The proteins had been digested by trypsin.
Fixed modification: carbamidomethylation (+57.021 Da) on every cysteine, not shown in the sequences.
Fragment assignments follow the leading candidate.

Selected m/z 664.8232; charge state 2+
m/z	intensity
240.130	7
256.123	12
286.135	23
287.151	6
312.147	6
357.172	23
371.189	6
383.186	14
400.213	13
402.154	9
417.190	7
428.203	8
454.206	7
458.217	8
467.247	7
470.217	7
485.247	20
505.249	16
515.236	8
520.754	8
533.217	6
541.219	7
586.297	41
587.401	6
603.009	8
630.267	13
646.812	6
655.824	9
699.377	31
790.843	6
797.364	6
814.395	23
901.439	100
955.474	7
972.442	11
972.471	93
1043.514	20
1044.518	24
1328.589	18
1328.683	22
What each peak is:
286.135  b3
357.172  b4
371.189  DIAA internal
400.213  a5
428.203  b5
485.247  y3
515.236  b6
586.297  y4
630.267  b7
655.824  prec-H2O++
699.377  y5
797.364  y6-NH3
814.395  y6
901.439  y7
972.471  y8
1043.514  y9
1044.518  y9 isotope
Match: GDIAASDITFYR
Match probability: 99%
PTMs: none | Molecular formula: C59H89N15O20 | Theoretical neutral mass: 1327.6408 Da | Mass error: -6.8 ppm | Explained intensity: 69% | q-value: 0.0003